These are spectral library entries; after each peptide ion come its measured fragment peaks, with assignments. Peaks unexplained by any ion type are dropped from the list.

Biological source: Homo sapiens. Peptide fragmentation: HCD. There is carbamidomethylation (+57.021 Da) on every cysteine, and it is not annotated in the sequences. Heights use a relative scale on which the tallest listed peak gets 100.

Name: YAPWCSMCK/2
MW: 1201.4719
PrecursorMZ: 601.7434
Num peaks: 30
104.0530 1 M immonium
129.1026 16 y1-H2O
130.0864 4 y1-NH3
133.0435 7 C(cam) immonium
136.0759 63 Y immonium
141.1023 2 internal-AP-CO
147.1129 9 y1
159.0917 12 W immonium
169.0968 1 internal-AP
207.1130 52 a2
235.1077 18 b2
256.1451 21 internal-PW-CO
284.1398 22 internal-PW
289.1347 1 y2-H2O
307.1440 14 y2
379.1101 1 internal-CSM
427.6551 1 y6-NH3++
436.1669 5 y6++
438.1851 5 y3
444.1689 6 internal-PWC
484.6935 100 y7++
520.2167 4 y8++
525.2166 13 y4
531.2033 5 internal-PWCS
662.2423 4 internal-PWCSM
668.2205 3 y5-NH3
685.2470 54 y5
871.3243 39 y6
968.3792 44 y7
1039.4069 4 y8
Confidence in the match: 0.99